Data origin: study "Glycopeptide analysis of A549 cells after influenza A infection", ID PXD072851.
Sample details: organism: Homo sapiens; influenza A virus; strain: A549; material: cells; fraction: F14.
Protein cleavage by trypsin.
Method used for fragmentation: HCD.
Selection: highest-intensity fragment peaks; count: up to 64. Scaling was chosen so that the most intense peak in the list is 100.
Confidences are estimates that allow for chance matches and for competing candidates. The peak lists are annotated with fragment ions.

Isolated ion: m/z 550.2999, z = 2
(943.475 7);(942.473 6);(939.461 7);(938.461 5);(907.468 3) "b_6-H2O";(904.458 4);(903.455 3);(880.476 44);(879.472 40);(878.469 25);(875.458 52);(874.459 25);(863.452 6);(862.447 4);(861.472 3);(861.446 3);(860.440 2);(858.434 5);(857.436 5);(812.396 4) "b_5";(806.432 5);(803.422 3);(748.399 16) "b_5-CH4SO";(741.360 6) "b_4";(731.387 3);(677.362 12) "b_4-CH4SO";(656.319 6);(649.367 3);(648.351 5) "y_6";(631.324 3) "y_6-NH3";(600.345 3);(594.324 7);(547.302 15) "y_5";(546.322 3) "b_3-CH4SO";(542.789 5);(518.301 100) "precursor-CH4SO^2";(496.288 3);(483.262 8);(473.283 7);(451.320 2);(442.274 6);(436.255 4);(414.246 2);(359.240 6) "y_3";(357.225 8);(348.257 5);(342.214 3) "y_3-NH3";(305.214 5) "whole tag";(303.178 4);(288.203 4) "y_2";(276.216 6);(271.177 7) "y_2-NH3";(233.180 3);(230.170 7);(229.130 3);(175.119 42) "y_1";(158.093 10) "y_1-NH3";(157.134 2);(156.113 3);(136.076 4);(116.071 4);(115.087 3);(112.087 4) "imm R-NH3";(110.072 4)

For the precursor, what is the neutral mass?
Subtract 1.00728 from the m/z and multiply the result by 2: 1098.585 Da.

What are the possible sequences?
#1 (tmtpro)-M(ox)TGMALR (prob. 98%)

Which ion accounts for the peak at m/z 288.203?
The peak at m/z 288.203 is assigned to y_2, which represents the last 2 residues (LR), charge 1+.

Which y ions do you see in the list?
y1, y2, y3, y5 and y6.

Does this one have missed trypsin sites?
None were missed.